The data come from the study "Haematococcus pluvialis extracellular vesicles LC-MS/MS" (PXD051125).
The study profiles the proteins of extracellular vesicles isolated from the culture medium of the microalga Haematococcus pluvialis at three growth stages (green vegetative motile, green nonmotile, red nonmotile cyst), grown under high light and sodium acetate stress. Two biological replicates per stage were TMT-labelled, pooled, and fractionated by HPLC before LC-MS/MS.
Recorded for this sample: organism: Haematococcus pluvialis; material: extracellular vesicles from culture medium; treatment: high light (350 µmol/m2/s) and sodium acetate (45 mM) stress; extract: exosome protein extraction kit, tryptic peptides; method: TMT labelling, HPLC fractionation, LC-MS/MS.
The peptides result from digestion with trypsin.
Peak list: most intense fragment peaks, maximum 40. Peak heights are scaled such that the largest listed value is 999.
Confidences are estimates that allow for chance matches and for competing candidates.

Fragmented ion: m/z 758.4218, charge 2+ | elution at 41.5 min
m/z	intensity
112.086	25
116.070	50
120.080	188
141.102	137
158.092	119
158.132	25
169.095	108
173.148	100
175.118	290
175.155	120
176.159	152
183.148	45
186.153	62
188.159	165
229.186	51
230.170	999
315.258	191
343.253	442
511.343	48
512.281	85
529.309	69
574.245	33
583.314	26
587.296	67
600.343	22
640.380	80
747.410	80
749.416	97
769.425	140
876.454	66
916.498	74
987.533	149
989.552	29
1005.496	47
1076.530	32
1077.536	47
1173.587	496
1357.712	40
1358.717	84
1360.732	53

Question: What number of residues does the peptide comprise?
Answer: Residues: 12.

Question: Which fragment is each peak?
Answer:
- imm R-NH3, 112.086
- imm F, 120.080
- internal PA-CO, 141.102
- y1-NH3, 158.092
- internal PA, 169.095
- y1, 175.118
- intact tag, 230.170
- a1, 315.258
- b1, 343.253
- b3, 511.343
- y5-NH3, 512.281
- y5, 529.309
- internal PAEEF, 574.245
- y6-NH3, 583.314
- y11++, 587.296
- y6, 600.343
- b4, 640.380
- y7, 747.410
- p-H2O++, 749.416
- b5, 769.425
- y8, 876.454
- b6, 916.498
- b7, 987.533
- y9, 1005.496
- y10, 1076.530
- y11, 1173.587

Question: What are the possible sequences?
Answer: [TMT6plex]-LPAEEFAPLGSR (prob. 99%)